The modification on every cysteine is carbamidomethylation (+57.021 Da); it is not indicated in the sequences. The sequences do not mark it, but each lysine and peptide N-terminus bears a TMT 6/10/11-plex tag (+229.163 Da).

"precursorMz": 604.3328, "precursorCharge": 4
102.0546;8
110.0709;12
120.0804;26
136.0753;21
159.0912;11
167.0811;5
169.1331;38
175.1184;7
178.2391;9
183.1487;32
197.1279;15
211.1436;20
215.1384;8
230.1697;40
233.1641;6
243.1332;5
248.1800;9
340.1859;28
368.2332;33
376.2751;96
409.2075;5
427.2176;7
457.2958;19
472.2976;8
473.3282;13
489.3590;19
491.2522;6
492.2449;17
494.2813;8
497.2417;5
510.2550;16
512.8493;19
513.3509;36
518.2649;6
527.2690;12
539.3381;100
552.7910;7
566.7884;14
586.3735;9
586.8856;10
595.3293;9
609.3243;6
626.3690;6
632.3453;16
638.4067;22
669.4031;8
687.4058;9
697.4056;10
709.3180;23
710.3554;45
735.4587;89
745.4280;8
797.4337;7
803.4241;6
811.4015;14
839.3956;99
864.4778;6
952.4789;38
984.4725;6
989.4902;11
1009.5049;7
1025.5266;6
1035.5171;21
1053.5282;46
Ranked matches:
1) TYTDELTPIESTVPVYK - 0.99
Modified residues: only the fixed ones
Mass error: -0.5 ppm
Backbone bonds with an ion: 10 of 16
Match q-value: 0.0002
From protein: NADH dehydrogenase [ubiquinone] iron-sulfur protein 3, mitochondrial (NDUFS3, A0ABI7Y8K6)
Protein's organism: Felis catus
Measured neutral mass: 2413.302 Da
Stretches of unproven order: T1-Y2, P8-V13
Peak annotations:
376.2751,y1
539.3381,y2
638.4067,y3
735.4587,y4
368.2332,y4++
494.2813,b2
595.3293,b3
710.3554,b4
839.3956,b5
952.4789,b6
1053.5282,b7
1035.5171,b7-H2O
811.4015,a5
1025.5266,a7
169.1331,int. VP-CO
183.1487,int. PI-CO
197.1279,int. VP
211.1436,int. PI
215.1384,int. LT
243.1332,int. EL
340.1859,int. PIE
427.2176,int. PIES
102.0546,E immonium
136.0753,Y immonium
230.1697,intact tag

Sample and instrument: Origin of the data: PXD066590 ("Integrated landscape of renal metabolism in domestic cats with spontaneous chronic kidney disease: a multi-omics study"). The biological source of the sample is Felis catus. Experimental condition: material: kidney cortex. enzyme=trypsin. Recorded on Orbitrap Fusion Lumos.